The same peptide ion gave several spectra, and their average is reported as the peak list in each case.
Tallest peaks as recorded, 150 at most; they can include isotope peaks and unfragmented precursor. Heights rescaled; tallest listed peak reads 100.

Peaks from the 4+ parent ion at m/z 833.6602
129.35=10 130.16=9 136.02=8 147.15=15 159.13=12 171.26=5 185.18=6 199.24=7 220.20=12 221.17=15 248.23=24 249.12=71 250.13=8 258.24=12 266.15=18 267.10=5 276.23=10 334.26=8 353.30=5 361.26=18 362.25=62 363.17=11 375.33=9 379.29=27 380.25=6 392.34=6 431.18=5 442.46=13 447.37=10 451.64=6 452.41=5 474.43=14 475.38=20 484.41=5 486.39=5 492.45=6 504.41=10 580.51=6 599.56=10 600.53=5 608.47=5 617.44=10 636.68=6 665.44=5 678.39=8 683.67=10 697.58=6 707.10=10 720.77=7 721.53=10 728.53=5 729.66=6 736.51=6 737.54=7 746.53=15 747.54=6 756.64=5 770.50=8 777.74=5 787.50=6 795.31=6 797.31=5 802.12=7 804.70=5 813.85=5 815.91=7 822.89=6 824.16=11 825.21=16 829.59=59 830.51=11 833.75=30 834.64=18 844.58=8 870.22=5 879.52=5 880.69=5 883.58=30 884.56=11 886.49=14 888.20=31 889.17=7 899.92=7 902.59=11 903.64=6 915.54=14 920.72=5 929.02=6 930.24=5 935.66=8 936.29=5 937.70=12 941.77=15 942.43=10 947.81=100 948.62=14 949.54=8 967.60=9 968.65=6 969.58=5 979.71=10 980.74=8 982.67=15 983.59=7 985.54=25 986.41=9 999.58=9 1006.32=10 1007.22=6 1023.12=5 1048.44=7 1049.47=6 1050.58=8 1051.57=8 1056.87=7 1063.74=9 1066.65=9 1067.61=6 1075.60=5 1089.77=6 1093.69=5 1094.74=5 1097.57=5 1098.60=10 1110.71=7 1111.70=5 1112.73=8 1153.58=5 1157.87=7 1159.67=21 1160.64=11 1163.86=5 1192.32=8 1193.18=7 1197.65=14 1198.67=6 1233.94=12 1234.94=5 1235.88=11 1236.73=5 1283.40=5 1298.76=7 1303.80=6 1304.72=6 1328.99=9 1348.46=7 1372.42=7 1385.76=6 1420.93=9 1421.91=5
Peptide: QHILPSWSGSLDHVSGGSTSTSQVHEIEVEK (confidence 0.99)
Elemental formula: C143H223N41O51
Calculated mass: 3330.6117 Da
Bonds covered: 22 of 30
Residues the ladder does not order: Q1-H2, P5-S6, G9-L11, S15-T19
Peak assignments:
147.15,y1
159.13,imm W
248.23,b2-H2O
249.12,b2-NH3
258.24,y2-H2O
266.15,b2
276.23,y2
361.26,b3-H2O
362.25,b3-NH3
363.17,b3-NH3+i
375.33,y3
379.29,b3
380.25,b3+i
442.46,y7^2
474.43,b4-H2O
475.38,b4-NH3 or b8^2
492.45,b4
504.41,y4
617.44,y5
746.53,y6
747.54,y6+i
829.59,p-H2O^4
883.58,y7
884.56,y7+i
886.49,y25^3
888.20,y17^2
937.70,y18^2
947.81,y27^3
982.67,y8
983.59,y8+i
985.54,y28^3
1006.32,y19^2
1063.74,y20^2
1075.60,b10-H2O
1110.71,y9
1192.32,y23^2
1197.65,y10
1198.67,y10+i
1235.88,y24^2
1298.76,y11
1328.99,y25^2
1385.76,y12
1420.93,y27^2

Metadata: The sample is from Zea mays. Fragmentation used: HCD. Fragments were measured at unit resolution, so match them within 0.5 m/z.